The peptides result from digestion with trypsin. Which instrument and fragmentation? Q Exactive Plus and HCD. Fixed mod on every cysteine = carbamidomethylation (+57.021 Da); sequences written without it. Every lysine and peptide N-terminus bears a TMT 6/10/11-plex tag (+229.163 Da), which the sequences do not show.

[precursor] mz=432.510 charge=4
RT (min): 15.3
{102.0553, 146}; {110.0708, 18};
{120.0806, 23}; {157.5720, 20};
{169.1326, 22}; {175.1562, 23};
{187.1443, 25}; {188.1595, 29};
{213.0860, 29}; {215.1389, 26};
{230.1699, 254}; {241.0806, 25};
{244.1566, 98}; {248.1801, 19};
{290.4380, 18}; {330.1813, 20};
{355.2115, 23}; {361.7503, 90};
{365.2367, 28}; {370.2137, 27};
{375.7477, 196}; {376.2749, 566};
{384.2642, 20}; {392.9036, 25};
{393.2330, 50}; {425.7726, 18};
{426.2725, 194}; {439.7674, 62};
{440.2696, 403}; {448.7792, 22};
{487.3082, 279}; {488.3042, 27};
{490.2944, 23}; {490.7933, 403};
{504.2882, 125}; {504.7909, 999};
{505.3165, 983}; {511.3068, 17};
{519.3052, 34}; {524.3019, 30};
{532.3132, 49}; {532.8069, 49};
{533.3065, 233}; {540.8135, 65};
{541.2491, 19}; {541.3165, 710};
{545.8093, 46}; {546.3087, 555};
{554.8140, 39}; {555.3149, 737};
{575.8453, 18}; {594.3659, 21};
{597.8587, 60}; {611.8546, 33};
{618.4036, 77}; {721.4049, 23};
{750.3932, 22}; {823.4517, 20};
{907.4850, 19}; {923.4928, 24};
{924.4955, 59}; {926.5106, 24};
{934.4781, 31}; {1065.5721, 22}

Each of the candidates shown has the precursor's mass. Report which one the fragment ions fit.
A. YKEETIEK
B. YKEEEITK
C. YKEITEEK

The peptide is YKEETIEK (A). Matched b and y ions: 9 for A, 5 for B and 6 for C.

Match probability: 0.99
Marked peaks: y1 at 376.2749; y2 at 505.3165; y3 at 618.4036; b1 at 393.2330; b2++ at 375.7477; b3++ at 440.2696; b4++ at 504.7909; b5++ at 555.3149; b6++ at 611.8546; y2-H2O at 487.3082; y2-H2O++ at 244.1566; b5-H2O++ at 546.3087; a1 at 365.2367; int(TI-CO) at 187.1443; int(TI) at 215.1389; E immonium at 102.0553; cleaved tag at 230.1699